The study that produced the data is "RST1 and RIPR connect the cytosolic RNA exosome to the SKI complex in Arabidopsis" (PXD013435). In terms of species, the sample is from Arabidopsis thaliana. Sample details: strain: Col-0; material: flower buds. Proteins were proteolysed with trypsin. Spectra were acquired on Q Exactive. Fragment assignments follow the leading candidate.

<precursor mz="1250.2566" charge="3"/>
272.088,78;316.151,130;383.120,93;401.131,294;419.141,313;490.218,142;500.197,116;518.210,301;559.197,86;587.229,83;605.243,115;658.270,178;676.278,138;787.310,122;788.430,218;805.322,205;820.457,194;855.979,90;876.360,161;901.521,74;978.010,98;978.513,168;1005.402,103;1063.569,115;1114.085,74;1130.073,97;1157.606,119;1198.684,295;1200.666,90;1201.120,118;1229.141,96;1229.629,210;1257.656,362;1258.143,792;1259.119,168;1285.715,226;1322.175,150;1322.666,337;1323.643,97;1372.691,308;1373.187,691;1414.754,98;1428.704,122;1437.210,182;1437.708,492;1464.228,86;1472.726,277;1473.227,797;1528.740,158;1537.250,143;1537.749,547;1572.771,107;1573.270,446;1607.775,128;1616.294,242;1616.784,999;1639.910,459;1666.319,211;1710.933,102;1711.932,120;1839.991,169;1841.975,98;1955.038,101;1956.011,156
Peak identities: y7 788.430, y8 +I 901.521, y11 +PSL 1198.684, y12 +S 1285.715, y13 +E 1414.754, y15 +PK 1639.910, y15^2 820.457, y16 +A 1710.933, y16^2 855.979, y17 +E 1839.991, y18 +D 1955.038, y18^2 978.010, y24^2 1229.141, y25^2 +G 1257.656, y26^2 +E 1322.175, y27^2 +T 1372.691, y28^2 +E 1437.210, y29^2 +A 1472.726, y30^2 +E 1537.250, y31^2 +A 1572.771, y32^2 +S 1616.294, b4 419.141, b5 +V 518.210, b6 +S 605.243, b7 +A 676.278, b8 +E 805.322, b9 +A 876.360, b10 +E 1005.402, y28-NH3^2 1428.704, y29-NH3^2 1464.228, y30-NH3^2 1528.740, y32-NH3^2 1607.775, b3-H2O 272.088, b4-H2O 401.131, b5-H2O 500.197, b6-H2O 587.229, b7-H2O 658.270, b8-H2O 787.310, a5 490.218, int SEV 316.151, y18^2 iso1 978.513, y26^2 iso1 1322.666, y27^2 iso1 1373.187, y28^2 iso1 1437.708, y29^2 iso1 1473.227, y16 iso1 1711.932
Proposed sequence: N[+0.9840]SSEVSAEAETEGGSSTAVDEAPKESPSLISALNVER [98%]
Calculated mass: 3747.7446 Da
Precursor mass error: +0.9 ppm
Share of listed intensity explained: 68%
Cleavages seen: 19 of 36
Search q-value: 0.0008
Measured neutral mass: 3747.748 Da
Order not fixed by the main ion series: N1-E4, G14-V19, P23-K24, P27-L29, S31-R37